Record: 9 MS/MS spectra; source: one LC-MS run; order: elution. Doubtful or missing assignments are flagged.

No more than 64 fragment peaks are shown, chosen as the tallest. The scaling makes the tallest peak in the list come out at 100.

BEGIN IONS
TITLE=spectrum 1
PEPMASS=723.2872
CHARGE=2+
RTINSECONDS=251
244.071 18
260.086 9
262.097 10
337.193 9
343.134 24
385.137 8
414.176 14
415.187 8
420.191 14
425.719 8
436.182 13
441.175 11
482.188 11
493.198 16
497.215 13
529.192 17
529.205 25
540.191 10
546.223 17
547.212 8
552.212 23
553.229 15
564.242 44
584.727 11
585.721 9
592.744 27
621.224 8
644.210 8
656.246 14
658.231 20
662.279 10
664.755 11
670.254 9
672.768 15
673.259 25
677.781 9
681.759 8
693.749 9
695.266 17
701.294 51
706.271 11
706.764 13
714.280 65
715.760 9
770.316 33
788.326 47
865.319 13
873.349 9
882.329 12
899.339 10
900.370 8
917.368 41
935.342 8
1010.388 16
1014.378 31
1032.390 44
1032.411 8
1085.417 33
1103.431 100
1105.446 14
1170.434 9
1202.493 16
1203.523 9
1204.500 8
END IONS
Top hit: T(-h2o)C(cam)VADESHAGC(cam)EK [fairly high]
Neutral mass: 1444.560 Da
Interpreted peaks:
| m/z | ion |
|---|---|
| 436.182 | y_3 |
| 493.198 | y_4 |
| 564.242 | y_5 |
| 701.294 | y_6 |
| 788.326 | y_7 |
| 917.368 | y_8 |
| 1032.411 | y_9 |
| 1103.431 | y_10 |
| 552.212 | y_10^2+ |
| 1202.493 | y_11 |
| 681.759 | y_12^2+ |
| 244.071 | b_2 |
| 343.134 | b_3 |
| 414.176 | b_4 |
| 529.205 | b_5 |
| 658.231 | b_6 |
| 882.329 | b_8 |
| 1010.388 | b_10 |
| 1170.434 | b_11 |
| 585.721 | b_11^2+ |
| 546.223 | y_5-H2O |
| 547.212 | y_5-NH3 |
| 770.316 | y_7-H2O |
| 1014.378 | y_9-H2O |
| 1085.417 | y_10-H2O |
| 592.744 | y_11-H2O^2+ |
| 672.768 | y_12-H2O^2+ |
| 673.259 | y_12-NH3^2+ |
| 935.342 | b_9-H2O |
| 714.280 | precursor-H2O^2+ |

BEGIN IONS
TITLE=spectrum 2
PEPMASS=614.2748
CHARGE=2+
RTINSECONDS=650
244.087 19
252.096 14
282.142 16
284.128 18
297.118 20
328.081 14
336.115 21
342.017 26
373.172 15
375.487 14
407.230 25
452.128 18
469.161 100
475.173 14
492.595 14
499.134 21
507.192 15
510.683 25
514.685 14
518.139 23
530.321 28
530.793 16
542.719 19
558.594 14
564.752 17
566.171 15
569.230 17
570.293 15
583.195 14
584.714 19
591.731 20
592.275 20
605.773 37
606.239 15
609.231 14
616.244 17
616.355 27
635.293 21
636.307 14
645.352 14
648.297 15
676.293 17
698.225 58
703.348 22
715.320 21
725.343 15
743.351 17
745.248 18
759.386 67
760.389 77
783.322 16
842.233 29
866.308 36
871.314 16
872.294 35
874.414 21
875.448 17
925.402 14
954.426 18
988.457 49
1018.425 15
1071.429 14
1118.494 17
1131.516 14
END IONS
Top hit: QE(-h2o)GGDNDLIER [fairly high]
Neutral mass: 1226.535 Da
Interpreted peaks:
| m/z | ion |
|---|---|
| 530.321 | y_4 |
| 645.352 | y_5 |
| 759.386 | y_6 |
| 874.414 | y_7 |
| 988.457 | y_9 |
| 297.118 | b_3 |
| 469.161 | b_5 |
| 583.195 | b_6 |
| 698.225 | b_7 |
| 452.128 | b_5-NH3 |
| 566.171 | b_6-NH3 |

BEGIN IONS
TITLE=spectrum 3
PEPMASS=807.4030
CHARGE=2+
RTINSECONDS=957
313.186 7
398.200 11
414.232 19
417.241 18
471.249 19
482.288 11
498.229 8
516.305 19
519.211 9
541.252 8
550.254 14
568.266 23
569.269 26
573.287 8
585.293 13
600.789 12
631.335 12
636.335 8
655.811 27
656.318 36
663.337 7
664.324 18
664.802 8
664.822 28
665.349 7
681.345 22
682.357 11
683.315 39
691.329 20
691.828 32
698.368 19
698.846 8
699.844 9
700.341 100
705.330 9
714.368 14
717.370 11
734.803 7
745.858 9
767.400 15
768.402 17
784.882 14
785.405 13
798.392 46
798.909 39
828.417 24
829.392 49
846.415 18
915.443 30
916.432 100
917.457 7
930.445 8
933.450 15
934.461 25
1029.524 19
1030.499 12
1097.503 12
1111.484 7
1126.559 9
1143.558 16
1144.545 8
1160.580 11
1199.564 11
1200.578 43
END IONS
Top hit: TIAQGNLSN(-nh3)TDVQAAK [low]; alternatively TIAQGN(-nh3)LSNTDVQAAK [very low]
Neutral mass: 1612.791 Da
Interpreted peaks under the best match:
| m/z | ion |
|---|---|
| 417.241 | y_4 |
| 516.305 | y_5 |
| 631.335 | y_6 |
| 829.392 | y_8 |
| 916.432 | y_9 |
| 1029.524 | y_10 |
| 1143.558 | y_11 |
| 1200.578 | y_12 |
| 600.789 | y_12^2+ |
| 664.822 | y_13^2+ |
| 700.341 | y_14^2+ |
| 414.232 | b_4 |
| 471.249 | b_5 |
| 585.293 | b_6 |
| 698.368 | b_7 |
| 785.405 | b_8 |
| 714.368 | y_7-H2O |
| 655.811 | y_13-H2O^2+ |
| 656.318 | y_13-NH3^2+ |
| 691.329 | y_14-H2O^2+ |
| 691.828 | y_14-NH3^2+ |
| 568.266 | b_6-NH3 |
| 681.345 | b_7-NH3 |
| 767.400 | b_8-H2O |
| 798.392 | precursor-H2O^2+ |
| 798.909 | precursor-NH3^2+ |
| 313.186 | int(IAQ) |

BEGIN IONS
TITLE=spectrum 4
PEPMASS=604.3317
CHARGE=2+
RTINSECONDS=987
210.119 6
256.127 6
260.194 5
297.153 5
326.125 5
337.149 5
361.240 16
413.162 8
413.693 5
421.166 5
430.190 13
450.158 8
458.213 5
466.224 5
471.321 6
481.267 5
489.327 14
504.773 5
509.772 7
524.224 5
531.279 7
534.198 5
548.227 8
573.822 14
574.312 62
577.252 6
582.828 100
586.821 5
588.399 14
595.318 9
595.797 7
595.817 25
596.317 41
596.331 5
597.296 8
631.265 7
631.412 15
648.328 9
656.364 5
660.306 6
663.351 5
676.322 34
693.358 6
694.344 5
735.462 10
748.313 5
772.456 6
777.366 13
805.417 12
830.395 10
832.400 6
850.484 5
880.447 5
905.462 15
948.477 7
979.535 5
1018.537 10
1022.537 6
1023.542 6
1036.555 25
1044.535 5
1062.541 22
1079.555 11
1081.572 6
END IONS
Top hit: KGEDFVK(carb)TLK [low]; alternatively K(carb)GEDFVKTLK [very low]; alternatively (carb)-KGEDFVKTLK [very low]
Neutral mass: 1206.649 Da
Interpreted peaks under the best match:
| m/z | ion |
|---|---|
| 260.194 | y_2 |
| 361.240 | y_3 |
| 631.412 | y_5 |
| 1022.537 | y_8 |
| 1079.555 | y_9 |
| 430.190 | b_4 |
| 577.252 | b_5 |
| 676.322 | b_6 |
| 948.477 | b_8 |
| 531.279 | b_9^2+ |
| 1062.541 | y_9-NH3 |
| 297.153 | b_3-H2O |
| 413.162 | b_4-NH3 |
| 830.395 | b_7-NH3 |
| 466.224 | b_8-NH3^2+ |
| 1044.535 | b_9-NH3 |
| 648.328 | a_6 |
| 595.318 | precursor-H2O^2+ |
| 595.817 | precursor-NH3^2+ |
| 1023.542 | y_8 M+1 |

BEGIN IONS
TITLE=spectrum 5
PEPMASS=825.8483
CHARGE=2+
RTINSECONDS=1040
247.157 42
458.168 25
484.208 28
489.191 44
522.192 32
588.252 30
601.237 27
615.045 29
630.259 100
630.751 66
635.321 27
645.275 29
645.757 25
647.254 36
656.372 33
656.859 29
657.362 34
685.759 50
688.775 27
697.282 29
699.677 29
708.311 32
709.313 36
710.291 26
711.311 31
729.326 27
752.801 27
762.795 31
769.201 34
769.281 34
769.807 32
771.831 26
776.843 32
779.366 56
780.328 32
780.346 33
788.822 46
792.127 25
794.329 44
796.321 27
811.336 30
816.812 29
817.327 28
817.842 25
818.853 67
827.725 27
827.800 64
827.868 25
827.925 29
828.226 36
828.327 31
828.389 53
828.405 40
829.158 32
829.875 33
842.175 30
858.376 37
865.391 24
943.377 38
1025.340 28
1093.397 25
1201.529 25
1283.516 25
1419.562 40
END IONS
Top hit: LYDC(cam)RPEESC(cam)HGK [low]
Neutral mass: 1649.682 Da
Interpreted peaks:
| m/z | ion |
|---|---|
| 588.252 | y_5 |
| 943.377 | y_8 |
| 630.259 | y_10^2+ |
| 708.311 | b_5 |
| 752.801 | b_12^2+ |
| 828.327 | y_7-H2O |
| 647.254 | b_10-NH3^2+ |
| 817.327 | precursor-NH3^2+ |

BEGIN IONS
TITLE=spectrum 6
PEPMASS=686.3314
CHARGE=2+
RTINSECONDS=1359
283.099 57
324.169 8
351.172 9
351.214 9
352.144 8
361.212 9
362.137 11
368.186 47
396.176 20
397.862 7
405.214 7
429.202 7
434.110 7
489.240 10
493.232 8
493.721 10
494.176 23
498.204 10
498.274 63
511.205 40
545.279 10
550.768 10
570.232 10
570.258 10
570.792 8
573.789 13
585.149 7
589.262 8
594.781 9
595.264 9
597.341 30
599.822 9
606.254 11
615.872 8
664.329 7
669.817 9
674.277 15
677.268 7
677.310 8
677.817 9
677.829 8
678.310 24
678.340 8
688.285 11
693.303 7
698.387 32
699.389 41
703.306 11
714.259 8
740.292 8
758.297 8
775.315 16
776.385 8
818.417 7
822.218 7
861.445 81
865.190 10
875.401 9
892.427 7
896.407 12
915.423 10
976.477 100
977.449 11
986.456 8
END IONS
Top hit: ANN(-nh3)IDYTVHSVR [very low]; alternatively AN(-nh3)NIDYTVHSVR [very low]
Neutral mass: 1370.648 Da
Interpreted peaks under the best match:
| m/z | ion |
|---|---|
| 361.212 | y_3 |
| 498.274 | y_4 |
| 597.341 | y_5 |
| 698.387 | y_6 |
| 861.445 | y_7 |
| 976.477 | y_8 |
| 545.279 | y_9^2+ |
| 283.099 | b_3 |
| 396.176 | b_4 |
| 511.205 | b_5 |
| 674.277 | b_6 |
| 775.315 | b_7 |
| 494.176 | b_5-NH3 |
| 758.297 | b_7-NH3 |
| 368.186 | a_4 |
| 677.310 | precursor-H2O^2+ |
| 677.829 | precursor-NH3^2+ |
| 677.817 | precursor-H2O^2+ M+1 |

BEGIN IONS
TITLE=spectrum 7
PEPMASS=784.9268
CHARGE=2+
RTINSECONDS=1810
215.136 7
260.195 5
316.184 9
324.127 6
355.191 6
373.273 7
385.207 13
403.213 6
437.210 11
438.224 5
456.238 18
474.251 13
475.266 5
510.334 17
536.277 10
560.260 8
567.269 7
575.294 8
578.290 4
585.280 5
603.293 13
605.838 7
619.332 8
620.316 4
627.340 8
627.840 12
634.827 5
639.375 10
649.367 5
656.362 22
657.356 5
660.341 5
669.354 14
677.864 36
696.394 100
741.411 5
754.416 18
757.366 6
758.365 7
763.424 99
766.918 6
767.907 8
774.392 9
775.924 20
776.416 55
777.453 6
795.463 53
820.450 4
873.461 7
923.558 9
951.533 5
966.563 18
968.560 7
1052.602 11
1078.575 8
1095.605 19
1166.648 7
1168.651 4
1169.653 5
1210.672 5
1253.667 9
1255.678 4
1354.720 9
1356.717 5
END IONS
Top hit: TLTSAEK(carb)VGEHILK [fairly high]
Neutral mass: 1567.839 Da
Interpreted peaks:
| m/z | ion |
|---|---|
| 260.195 | y_2 |
| 373.273 | y_3 |
| 510.334 | y_4 |
| 639.375 | y_5 |
| 696.394 | y_6 |
| 795.463 | y_7 |
| 966.563 | y_8 |
| 1095.605 | y_9 |
| 1166.648 | y_10 |
| 1253.667 | y_11 |
| 627.340 | y_11^2+ |
| 1354.720 | y_12 |
| 677.864 | y_12^2+ |
| 215.136 | b_2 |
| 316.184 | b_3 |
| 403.213 | b_4 |
| 474.251 | b_5 |
| 603.293 | b_6 |
| 774.392 | b_7 |
| 873.461 | b_8 |
| 777.453 | y_7-H2O |
| 475.266 | y_8-NH3^2+ |
| 1078.575 | y_9-NH3 |
| 669.354 | y_12-NH3^2+ |
| 385.207 | b_4-H2O |
| 456.238 | b_5-H2O |
| 585.280 | b_6-H2O |
| 757.366 | b_7-NH3 |
| 575.294 | a_6 |
| 775.924 | precursor-H2O^2+ |
| 776.416 | precursor-NH3^2+ |
| 324.127 | int(GEH) |
| 437.210 | int(GEHI) |
| 627.840 | y_11^2+ M+1 |

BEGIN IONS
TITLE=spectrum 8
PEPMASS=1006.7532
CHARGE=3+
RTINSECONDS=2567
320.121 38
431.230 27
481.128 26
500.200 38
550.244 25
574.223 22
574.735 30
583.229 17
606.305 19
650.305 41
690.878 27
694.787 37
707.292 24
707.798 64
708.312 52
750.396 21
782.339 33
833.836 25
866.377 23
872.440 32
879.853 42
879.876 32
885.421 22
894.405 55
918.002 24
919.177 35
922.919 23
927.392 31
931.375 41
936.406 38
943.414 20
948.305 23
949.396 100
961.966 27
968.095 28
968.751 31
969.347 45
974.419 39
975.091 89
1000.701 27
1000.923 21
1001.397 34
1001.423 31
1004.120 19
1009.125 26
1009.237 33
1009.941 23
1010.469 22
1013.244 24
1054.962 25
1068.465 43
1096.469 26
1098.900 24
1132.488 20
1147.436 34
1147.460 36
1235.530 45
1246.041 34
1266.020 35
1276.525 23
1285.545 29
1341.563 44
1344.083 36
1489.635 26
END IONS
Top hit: SSYLC(cam)ESGPQAHATDPGIFSS(ph)PVC(cam)TNR [medium]; alternatively SSYLC(cam)ESGPQAHATDPGIFS(ph)SPVC(cam)TNR [very low]
Neutral mass: 3017.238 Da
Interpreted peaks under the best match:
| m/z | ion |
|---|---|
| 550.244 | y_4 |
| 1147.460 | y_9 |
| 574.223 | y_9^2+ |
| 707.798 | y_12^2+ |
| 1096.469 | y_20^2+ |
| 694.787 | b_13^2+ |
| 1489.635 | b_14 |
| 879.876 | b_17^2+ |
| 936.406 | b_18^2+ |
| 1009.941 | b_19^2+ |
| 1235.530 | y_23-H3PO4^2+ |
| 320.121 | b_3-H2O |
| 927.392 | b_18-H2O^2+ |
| 1000.923 | b_19-H2O^2+ |
| 1001.423 | b_19-NH3^2+ |
| 1266.020 | b_24-H3PO4^2+ |

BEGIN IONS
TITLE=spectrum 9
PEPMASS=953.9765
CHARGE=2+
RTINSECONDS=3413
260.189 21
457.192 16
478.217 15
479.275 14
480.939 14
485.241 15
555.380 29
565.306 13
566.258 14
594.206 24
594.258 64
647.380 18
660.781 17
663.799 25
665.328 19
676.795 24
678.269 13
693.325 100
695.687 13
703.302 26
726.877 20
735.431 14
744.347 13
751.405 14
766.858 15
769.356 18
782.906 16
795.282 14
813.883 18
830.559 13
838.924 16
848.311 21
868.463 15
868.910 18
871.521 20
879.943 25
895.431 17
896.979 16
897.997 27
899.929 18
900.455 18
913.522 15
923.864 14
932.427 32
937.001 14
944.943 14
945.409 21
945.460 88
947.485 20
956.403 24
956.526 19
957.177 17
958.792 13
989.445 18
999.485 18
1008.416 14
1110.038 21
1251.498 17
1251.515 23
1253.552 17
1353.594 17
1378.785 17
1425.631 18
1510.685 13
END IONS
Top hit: DGGLNHVWDQETPVVLK [low]
Neutral mass: 1905.938 Da
Interpreted peaks:
| m/z | ion |
|---|---|
| 555.380 | y_5 |
| 913.522 | y_8 |
| 782.906 | y_13^2+ |
| 457.192 | b_5 |
| 594.258 | b_6 |
| 693.325 | b_7 |
| 1251.515 | b_11 |
| 676.795 | b_12^2+ |
| 665.328 | a_7 |
| 945.460 | precursor-NH3^2+ |

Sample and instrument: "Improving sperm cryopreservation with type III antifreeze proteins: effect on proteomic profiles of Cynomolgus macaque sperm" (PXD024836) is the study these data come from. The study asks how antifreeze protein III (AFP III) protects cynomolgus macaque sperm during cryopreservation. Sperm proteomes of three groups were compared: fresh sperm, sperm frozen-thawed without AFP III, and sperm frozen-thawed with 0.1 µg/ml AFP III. Sample details: organism: Macaca fascicularis; material: sperm. Digestion of the proteins employed trypsin. Which instrument? timsTOF Pro.